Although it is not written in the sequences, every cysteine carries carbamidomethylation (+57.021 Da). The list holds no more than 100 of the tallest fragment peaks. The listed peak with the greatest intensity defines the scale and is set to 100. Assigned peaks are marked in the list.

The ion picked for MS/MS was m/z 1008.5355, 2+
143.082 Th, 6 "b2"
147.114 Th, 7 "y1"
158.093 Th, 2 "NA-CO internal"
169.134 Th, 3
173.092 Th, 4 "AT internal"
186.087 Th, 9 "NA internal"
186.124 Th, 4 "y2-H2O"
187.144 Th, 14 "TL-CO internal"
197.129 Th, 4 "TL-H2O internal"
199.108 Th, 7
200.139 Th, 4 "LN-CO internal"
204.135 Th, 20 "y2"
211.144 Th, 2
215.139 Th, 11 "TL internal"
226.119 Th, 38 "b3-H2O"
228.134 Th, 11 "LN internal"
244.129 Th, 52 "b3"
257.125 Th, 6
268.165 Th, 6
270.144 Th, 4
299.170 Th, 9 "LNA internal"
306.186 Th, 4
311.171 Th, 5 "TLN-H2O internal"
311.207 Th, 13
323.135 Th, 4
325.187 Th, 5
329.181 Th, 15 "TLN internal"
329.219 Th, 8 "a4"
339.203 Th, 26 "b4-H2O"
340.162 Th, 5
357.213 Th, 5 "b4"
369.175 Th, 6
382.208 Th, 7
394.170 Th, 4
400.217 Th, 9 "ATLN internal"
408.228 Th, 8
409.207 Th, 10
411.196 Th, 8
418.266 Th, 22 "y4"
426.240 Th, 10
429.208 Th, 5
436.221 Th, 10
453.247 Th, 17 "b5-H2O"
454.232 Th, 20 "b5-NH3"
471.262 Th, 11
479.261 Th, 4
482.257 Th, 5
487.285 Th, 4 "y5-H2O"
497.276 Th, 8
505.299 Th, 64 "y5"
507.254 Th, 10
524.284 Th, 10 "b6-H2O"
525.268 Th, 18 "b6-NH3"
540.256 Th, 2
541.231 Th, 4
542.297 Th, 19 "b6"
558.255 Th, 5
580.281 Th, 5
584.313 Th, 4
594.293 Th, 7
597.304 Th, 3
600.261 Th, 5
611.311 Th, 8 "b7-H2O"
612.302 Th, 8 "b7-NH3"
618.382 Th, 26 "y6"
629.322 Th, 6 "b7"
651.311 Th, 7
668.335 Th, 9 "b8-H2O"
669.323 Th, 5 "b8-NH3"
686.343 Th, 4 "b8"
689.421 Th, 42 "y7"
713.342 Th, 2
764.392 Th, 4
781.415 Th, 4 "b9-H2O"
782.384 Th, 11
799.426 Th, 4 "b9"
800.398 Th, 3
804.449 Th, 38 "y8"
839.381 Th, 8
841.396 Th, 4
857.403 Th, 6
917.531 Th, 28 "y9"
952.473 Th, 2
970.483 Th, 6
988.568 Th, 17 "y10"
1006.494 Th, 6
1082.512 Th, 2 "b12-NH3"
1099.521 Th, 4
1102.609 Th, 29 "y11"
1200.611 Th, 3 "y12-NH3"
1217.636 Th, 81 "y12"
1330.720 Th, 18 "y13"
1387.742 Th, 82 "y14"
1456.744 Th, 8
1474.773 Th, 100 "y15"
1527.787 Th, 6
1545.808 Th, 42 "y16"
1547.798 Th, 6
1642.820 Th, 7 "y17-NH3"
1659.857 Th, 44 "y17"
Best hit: AATLNASGIDNALDALSLTGK (prob. 99%)
PTMs: none
Explained intensity: 79%
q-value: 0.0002
Source protein: DUF1014 domain-containing protein (BJF96_g3479, A0A2J8DKW5)
Protein positions: 113-133
Organism: Verticillium dahliae
Order not shown by the fragments: L18-T19

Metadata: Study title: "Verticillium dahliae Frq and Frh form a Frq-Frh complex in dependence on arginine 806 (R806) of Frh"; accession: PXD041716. Origin (species): Verticillium dahliae JR2. Digestion: trypsin. Spectra from Q Exactive HF. Where isotope peaks gave a fragment's charge, it was converted to its singly charged m/z.